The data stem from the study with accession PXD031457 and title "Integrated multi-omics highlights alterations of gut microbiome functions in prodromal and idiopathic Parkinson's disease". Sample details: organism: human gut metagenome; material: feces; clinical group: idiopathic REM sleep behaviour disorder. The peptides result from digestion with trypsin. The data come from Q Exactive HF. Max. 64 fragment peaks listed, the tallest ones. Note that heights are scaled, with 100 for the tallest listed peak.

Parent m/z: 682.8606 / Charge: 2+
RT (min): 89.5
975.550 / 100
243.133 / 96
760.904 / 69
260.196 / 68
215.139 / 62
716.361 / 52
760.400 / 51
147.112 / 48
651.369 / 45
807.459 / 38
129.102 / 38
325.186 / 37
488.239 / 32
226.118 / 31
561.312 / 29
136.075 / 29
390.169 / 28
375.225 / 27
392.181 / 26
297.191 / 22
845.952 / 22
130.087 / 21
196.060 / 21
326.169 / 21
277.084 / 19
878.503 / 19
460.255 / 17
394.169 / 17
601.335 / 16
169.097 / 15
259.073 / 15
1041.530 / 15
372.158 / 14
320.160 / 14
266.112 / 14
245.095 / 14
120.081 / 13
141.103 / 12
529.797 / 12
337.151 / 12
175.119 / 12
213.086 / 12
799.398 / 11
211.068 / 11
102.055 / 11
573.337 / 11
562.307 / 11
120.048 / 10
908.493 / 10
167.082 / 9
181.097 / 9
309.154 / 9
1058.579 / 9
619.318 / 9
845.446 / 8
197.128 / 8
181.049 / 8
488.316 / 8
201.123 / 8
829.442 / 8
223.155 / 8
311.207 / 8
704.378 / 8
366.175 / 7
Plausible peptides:
1. IEM(+15.99)PAGVYIDIK (prob. 0.60)
2. LEM(+15.99)PAGVYIDIK (prob. 0.35)
Interpreted peaks under the best match: y9 (975.550) | b2 (243.133) | y2 (260.196) | a2 (215.139) | y1 (147.112) | y5 (651.369) | y7 (807.459) | y1-H2O (129.102) | internal PAGV (325.186) | internal PAG (226.118) | imm. Y (136.075) | b3 (390.169) | y3 (375.225) | internal YID (392.181) | y1-NH3 (130.087) | b3-CH4SO (326.169) | internal EM(+15.99) (277.084) | y8 (878.503) | internal PAGVYI (601.335) | internal PA (169.097) | internal EM(+15.99)-H2O (259.073) | b10-CH4SO (1041.530) | b3-H2O (372.158) | internal GVY (320.160) | internal M(+15.99)P (245.095) | internal PA-CO (141.103) | imm. E (102.055) | y10-CH4SO (1058.579)